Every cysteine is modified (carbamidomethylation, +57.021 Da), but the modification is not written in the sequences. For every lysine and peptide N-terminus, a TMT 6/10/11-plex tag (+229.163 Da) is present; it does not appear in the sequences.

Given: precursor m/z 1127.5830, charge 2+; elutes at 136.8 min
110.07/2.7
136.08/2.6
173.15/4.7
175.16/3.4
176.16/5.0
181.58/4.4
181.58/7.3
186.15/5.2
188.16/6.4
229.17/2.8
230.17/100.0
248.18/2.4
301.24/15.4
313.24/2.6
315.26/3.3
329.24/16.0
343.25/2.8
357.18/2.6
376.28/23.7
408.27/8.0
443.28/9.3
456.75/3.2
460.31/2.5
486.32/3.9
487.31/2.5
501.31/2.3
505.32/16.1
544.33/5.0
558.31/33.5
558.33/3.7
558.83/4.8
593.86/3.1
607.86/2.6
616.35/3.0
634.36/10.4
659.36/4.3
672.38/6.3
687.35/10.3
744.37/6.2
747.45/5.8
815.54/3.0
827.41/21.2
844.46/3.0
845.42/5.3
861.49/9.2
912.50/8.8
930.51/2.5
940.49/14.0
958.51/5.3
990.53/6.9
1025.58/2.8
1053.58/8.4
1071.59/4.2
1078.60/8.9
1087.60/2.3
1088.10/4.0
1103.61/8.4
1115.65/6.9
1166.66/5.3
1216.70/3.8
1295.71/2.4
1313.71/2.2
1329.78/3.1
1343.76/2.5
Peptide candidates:
1. VNDEGT(ph)LLLENLEEK (0.99)
Molecular formula: C89[13C]8H163N20[15N]2O36P
Calculated mass: 2253.1547 Da
Matched intensity: 70%
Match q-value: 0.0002
Source protein: Polyadenylate-binding protein-interacting protein 1, putative (PF3D7_1107300, Q8IIS9)
Residues: 2313-2327
Organism: Plasmodium falciparum
Stretches of unproven order: none
Annotation:
110.07/2.7 <n/a>
136.08/2.6 <n/a>
173.15/4.7 <n/a>
175.16/3.4 <n/a>
176.16/5.0 <n/a>
181.58/4.4 <n/a>
181.58/7.3 <n/a>
186.15/5.2 <n/a>
188.16/6.4 <n/a>
229.17/2.8 <n/a>
230.17/100.0 <intact tag>
248.18/2.4 <n/a>
301.24/15.4 <a1>
313.24/2.6 <n/a>
315.26/3.3 <n/a>
329.24/16.0 <b1>
343.25/2.8 <n/a>
357.18/2.6 <internal-LEN>
376.28/23.7 <y1>
408.27/8.0 <n/a>
443.28/9.3 <b2>
456.75/3.2 <n/a>
460.31/2.5 <n/a>
486.32/3.9 <n/a>
487.31/2.5 <y2-H2O>
501.31/2.3 <n/a>
505.32/16.1 <y2>
544.33/5.0 <n/a>
558.31/33.5 <b3>
558.33/3.7 <n/a>
558.83/4.8 <n/a>
593.86/3.1 <n/a>
607.86/2.6 <n/a>
616.35/3.0 <y3-H2O>
634.36/10.4 <y3>
659.36/4.3 <a4>
672.38/6.3 <n/a>
687.35/10.3 <b4>
744.37/6.2 <b5>
747.45/5.8 <y4>
815.54/3.0 <n/a>
827.41/21.2 <b6-H3PO4>
844.46/3.0 <y5-NH3>
845.42/5.3 <n/a>
861.49/9.2 <y5>
912.50/8.8 <n/a>
930.51/2.5 <n/a>
940.49/14.0 <b7-H3PO4>
958.51/5.3 <n/a>
990.53/6.9 <y6>
1025.58/2.8 <n/a>
1053.58/8.4 <b8-H3PO4>
1071.59/4.2 <n/a>
1078.60/8.9 <prec-H3PO4(2+)>
1087.60/2.3 <n/a>
1088.10/4.0 <n/a>
1103.61/8.4 <y7>
1115.65/6.9 <n/a>
1166.66/5.3 <b9-H3PO4>
1216.70/3.8 <y8>
1295.71/2.4 <b10-H3PO4>
1313.71/2.2 <n/a>
1329.78/3.1 <y9>
1343.76/2.5 <n/a>

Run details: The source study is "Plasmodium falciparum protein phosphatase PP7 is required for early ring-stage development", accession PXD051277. Species: Plasmodium falciparum 3D7. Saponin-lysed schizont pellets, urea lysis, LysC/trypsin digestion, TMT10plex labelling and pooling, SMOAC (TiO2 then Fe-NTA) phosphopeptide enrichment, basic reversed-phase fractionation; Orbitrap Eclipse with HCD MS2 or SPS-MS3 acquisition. Proteins were digested with trypsin. These are HCD spectra acquired on Orbitrap Eclipse.